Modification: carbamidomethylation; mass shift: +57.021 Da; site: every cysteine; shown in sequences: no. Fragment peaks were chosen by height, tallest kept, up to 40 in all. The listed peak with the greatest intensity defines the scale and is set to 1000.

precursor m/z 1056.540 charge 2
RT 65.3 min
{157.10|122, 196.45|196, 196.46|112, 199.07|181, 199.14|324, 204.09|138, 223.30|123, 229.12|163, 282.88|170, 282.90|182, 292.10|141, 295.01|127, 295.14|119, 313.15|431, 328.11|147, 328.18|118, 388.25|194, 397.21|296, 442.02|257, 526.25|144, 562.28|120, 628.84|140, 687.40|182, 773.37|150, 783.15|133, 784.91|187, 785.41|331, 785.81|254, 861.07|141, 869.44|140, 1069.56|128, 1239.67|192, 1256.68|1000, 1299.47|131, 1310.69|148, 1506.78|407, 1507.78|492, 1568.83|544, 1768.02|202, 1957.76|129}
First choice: VVESEPSQPSQTGVEAVAAVK
Confidence: probable, 90%
PTMs: none; Formula: C90H150N24O34; Calculated mass: 2111.0746 Da; Backbone bonds with an ion: 6 of 20; From protein: MICAL-like 1a (micall1a, A0A671XRK6); Protein positions: 142-162
Peak identities:
ion	m/z
b2	199.14
PSQ-H2O internal	295.14
PSQ internal	313.15
b3	328.18
y4	388.25
b4-H2O	397.21
b5-H2O	526.25
y13²⁺	628.84
y7	687.40
y16²⁺	784.91
y16²⁺ isotope	785.41
y13	1256.68
y16	1568.83

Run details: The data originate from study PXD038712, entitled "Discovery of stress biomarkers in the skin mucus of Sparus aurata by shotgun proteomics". This one is from Sparus aurata. The sample: material: skin mucus; treatment: hypoxia. Proteolysis: trypsin. Acquisition instrument: Q Exactive.